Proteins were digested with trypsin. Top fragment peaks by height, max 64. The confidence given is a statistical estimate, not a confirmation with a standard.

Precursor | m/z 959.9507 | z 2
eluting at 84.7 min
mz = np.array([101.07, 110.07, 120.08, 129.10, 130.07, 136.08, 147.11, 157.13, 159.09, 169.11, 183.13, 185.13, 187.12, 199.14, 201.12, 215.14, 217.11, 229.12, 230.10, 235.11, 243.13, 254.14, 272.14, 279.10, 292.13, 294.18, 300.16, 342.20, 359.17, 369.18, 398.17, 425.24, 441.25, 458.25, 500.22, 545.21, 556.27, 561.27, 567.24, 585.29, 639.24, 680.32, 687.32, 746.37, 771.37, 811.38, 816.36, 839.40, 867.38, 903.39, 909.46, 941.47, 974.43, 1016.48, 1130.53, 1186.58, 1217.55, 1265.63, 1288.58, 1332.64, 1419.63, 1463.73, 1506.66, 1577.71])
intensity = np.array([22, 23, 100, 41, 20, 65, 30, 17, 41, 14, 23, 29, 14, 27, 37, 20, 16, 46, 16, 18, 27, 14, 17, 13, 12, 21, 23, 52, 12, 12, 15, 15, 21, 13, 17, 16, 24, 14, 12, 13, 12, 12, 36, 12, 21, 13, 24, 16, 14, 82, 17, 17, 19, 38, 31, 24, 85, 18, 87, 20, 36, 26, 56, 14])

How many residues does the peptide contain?
A total of 17 residues.

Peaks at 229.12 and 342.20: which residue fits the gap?
A gap of 113.08 fits leucine or isoleucine (L/I), residue mass 113.08.

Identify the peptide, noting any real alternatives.
LDLASMASNISEMDFFK
Confidence: very high, 99%
Other candidates: -

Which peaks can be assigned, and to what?
mz,ion
120.08,imm F
229.12,b2
294.18,y2
300.16,DLA internal
342.20,b3
441.25,y3
500.22,y8-17^2+
556.27,y4
687.32,y5
771.37,b8-18
816.36,y6
903.39,y7
1016.48,y8
1130.53,y9
1217.55,y10
1288.58,y11
1419.63,y12
1506.66,y13
1577.71,y14

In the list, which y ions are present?
y2, y3, y4, y5, y6, y7, y8, y9, y10, y11, y12, y13 and y14.